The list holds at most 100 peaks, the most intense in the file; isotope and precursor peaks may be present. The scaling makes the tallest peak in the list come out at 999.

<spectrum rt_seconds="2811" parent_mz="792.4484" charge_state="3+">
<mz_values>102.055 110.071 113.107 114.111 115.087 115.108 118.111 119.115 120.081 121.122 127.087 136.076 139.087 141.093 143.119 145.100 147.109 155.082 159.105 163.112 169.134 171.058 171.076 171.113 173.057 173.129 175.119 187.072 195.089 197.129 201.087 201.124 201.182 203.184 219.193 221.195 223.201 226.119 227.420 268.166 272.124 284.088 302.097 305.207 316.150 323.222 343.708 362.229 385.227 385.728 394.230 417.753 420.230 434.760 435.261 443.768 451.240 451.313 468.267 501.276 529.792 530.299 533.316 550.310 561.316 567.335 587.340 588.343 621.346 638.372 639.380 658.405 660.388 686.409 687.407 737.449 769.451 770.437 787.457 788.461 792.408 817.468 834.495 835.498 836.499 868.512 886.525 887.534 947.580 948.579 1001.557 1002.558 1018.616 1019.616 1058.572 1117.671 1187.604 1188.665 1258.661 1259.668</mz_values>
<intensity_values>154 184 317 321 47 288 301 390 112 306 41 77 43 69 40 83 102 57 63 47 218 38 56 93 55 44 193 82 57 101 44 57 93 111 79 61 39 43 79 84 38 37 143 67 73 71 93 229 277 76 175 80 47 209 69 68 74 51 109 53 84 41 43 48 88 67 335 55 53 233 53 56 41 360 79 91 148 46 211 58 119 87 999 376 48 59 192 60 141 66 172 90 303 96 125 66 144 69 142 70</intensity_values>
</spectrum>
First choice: (+304.21)-GPQVTVDGEAVALPVAVGHVR
Estimated probability: 99%
Not ruled out: none in contention
Monoisotopic mass: 2374.3275 Da | Mass error: -1.8 ppm | Explained intensity: 76% | Observed mass: 2374.323 Da | Residues whose order the peaks leave open: P2-Q3, G18-V20
Fragment annotation: 175.119 [y1]; 468.267 [y4]; 567.335 [y5]; 638.372 [y6]; 737.449 [y7]; 834.495 [y8]; 417.753 [y8^2+]; 947.580 [y9]; 1018.616 [y10]; 1117.671 [y11]; 362.229 [b1]; 587.340 [b3]; 686.409 [b4]; 787.457 [b5]; 886.525 [b6]; 1001.557 [b7]; 1058.572 [b8]; 1187.604 [b9]; 1258.661 [b10]; 451.240 [y4-NH3]; 550.310 [y5-NH3]; 621.346 [y6-NH3]; 817.468 [y8-NH3]; 769.451 [b5-H2O]; 770.437 [b5-NH3]; 868.512 [b6-H2O]; 143.119 [int AV-CO]; 169.134 [int PV-CO]; 171.113 [int AV]; 173.057 [int DG]; 173.129 [int VT-CO]; 187.072 [int GE]; 195.089 [int GH]; 197.129 [int PV]; 201.087 [int EA]; 201.124 [int VT]; 226.119 [int PQ]; 268.166 [int PVA]; 272.124 [int VDG]; 284.088 [int DGE-H2O]; 302.097 [int DGE]; 316.150 [int TVD]; 561.316 [int PVAVGH]; 102.055 [imm E]; 110.071 [imm H]; 113.107 [reporter ion]; 114.111 [reporter ion]; 115.108 [reporter ion]; 118.111 [reporter ion]; 119.115 [reporter ion]; 121.122 [reporter ion]; 588.343 [b3 M+1]; 639.380 [y6 M+1]; 687.407 [b4 M+1]; 788.461 [b5 M+1]; 835.498 [y8 M+1]; 836.499 [y8 M+2]; 887.534 [b6 M+1]; 948.579 [y9 M+1]; 1002.558 [b7 M+1]; 1019.616 [y10 M+1]; 1259.668 [b10 M+1]

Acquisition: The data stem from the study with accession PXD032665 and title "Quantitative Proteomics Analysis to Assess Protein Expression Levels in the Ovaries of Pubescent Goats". The sample is from Capra hircus. The study compares ovarian protein abundance between prepubertal and pubertal goats of an indigenous breed to find proteins linked to puberty onset. Left ovaries from three prepubertal and three pubertal goats were labelled with iTRAQ, pooled and analysed together by LC-MS/MS. Proteolysis was carried out with trypsin. Instrument for these spectra: Q Exactive HF.